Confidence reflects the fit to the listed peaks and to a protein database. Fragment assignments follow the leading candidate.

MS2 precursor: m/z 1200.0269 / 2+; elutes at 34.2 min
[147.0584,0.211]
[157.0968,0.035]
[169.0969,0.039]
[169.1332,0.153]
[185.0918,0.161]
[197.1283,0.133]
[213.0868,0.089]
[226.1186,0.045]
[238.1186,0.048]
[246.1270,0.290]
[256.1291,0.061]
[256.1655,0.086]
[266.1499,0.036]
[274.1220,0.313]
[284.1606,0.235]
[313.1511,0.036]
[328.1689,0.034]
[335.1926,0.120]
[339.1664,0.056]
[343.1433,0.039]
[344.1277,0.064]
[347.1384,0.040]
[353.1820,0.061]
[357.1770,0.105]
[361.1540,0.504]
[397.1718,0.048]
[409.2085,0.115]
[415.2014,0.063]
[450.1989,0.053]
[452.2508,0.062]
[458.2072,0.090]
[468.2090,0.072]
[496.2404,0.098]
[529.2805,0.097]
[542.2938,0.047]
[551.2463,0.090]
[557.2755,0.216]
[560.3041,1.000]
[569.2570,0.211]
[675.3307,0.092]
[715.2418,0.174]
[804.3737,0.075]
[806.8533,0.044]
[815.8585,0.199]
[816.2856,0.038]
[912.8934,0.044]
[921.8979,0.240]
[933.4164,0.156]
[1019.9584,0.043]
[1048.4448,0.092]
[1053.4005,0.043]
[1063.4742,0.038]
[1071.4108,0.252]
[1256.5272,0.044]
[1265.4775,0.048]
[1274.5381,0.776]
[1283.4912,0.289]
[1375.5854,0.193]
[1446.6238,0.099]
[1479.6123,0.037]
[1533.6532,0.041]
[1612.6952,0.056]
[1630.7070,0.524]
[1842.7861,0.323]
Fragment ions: 560.3041 = y5, 1274.5381 = y11, 1630.7070 = y15, 361.1540 = b3, 1842.7861 = y17, 274.1220 = b2, 246.1270 = a2, 921.8979 = y17^2, 284.1606 = int. VSP, 557.2755 = b5, 147.0584 = a1, 569.2570 = int. PDPSAT, 815.8585 = y15^2, 1375.5854 = y12, 715.2418 = int. PEDEED, 185.0918 = int. SP, 933.4164 = y8, 169.1332 = int. PV-CO, 197.1283 = int. PV, 335.1926 = y3, 409.2085 = int. PVPD, 357.1770 = int. PSAT, 1446.6238 = y13, 529.2805 = a5, 675.3307 = y6, 1048.4448 = y9, 458.2072 = b4, 213.0868 = int. PD, 804.3737 = y7, 468.2090 = int. PDPSA, 256.1291 = int. PSA, 1612.6952 = y15-H2O, 397.1718 = int. PDPS, 238.1186 = int. PSA-H2O, 542.2938 = y5-H2O, 226.1186 = int. PQ, 912.8934 = y17-H2O^2, 806.8533 = y15-H2O^2, 1256.5272 = y11-H2O, 1019.9584 = y19^2, 1533.6532 = y14, 343.1433 = b3-H2O, 1063.4742 = y20^2, 266.1499 = int. VSP-H2O, 313.1511 = int. PQS, 157.0968 = int. SP-CO
ID: C[Propionamide]VSPVPDPSATPEDEEDPQSTK (confidence 75%) / another sequence or form (confidence 25%)
Measured neutral mass: 2398.039 Da

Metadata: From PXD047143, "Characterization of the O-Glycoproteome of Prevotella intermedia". This one is from Prevotella intermedia ATCC 25611 = DSM 20706. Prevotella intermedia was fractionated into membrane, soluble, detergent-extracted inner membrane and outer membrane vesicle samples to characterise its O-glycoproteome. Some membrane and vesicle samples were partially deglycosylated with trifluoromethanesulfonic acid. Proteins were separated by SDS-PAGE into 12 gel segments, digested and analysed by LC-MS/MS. The sample: strain: ATCC 25611. Proteolysis: trypsin. Spectra from Orbitrap Fusion Lumos.